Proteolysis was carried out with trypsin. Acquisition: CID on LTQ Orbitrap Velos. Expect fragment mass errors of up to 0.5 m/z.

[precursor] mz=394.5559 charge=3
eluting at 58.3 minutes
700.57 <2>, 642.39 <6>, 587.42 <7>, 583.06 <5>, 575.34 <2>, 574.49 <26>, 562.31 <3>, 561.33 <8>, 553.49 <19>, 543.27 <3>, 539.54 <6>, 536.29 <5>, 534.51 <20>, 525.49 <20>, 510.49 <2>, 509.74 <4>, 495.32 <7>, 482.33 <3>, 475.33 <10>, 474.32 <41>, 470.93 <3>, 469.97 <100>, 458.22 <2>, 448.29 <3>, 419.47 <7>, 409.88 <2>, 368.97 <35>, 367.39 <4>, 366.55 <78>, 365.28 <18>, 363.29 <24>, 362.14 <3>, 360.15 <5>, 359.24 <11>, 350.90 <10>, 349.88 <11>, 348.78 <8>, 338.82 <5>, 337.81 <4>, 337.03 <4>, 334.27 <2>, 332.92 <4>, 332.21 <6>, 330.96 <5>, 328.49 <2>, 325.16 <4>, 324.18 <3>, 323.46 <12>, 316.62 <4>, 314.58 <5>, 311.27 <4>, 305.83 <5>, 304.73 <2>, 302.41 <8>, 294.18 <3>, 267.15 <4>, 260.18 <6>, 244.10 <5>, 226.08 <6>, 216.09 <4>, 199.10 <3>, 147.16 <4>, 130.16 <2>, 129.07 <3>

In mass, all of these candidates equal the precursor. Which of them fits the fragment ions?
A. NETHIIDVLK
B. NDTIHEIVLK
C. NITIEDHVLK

Candidate A: NETHIIDVLK. The matched b and y ions number 14 for A, 6 for B and 6 for C.

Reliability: confident, 99%
Assigned peaks: y(1) 147.16 | a(2) 216.09 | b(2) 244.10 | y(2) 260.18 | y(3) 359.24 | y(8)++ 469.97 | y(4) 474.32 | y(4) 13C 475.33 | b(4) 482.33 | y(9)-H2O++ 525.49 | y(9)++ 534.51 | y(5) 587.42 | y(6) 700.57